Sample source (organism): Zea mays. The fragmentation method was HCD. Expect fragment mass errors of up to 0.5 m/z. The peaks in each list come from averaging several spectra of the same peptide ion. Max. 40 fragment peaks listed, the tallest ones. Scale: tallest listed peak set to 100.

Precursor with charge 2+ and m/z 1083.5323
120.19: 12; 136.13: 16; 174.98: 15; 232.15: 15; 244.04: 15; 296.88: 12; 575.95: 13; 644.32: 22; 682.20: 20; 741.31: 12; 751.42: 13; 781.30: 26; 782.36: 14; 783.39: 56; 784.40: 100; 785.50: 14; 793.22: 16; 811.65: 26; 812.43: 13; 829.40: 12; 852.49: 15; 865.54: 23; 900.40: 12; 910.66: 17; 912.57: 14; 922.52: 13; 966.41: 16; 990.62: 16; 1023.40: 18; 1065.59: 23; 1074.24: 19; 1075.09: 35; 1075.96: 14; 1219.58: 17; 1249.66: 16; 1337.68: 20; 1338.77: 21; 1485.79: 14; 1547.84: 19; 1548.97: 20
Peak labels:
mz,ion
174.98,y1 +R
232.15,y2 +G
644.32,y6
781.30,y7 +H
1023.40,y9 +EI
1337.68,y12 +AQD
811.65,y14++ +HF
912.57,y16++ +SD
990.62,y18++ +GV
244.04,b3 +VSG
682.20,b7
829.40,b8 +F
900.40,b9 +A
120.19,immonium F
782.36,y7 M+1
1338.77,y12 M+1
First choice: VSGVSDHFAQDEIHGLELGR
How sure: 99%
Theoretical neutral mass: 2165.0501 Da
Intensity explained: 35%
Residues whose order the peaks leave open: V1-S2, S5-D6, Q10-D11, E12-I13, G15-L18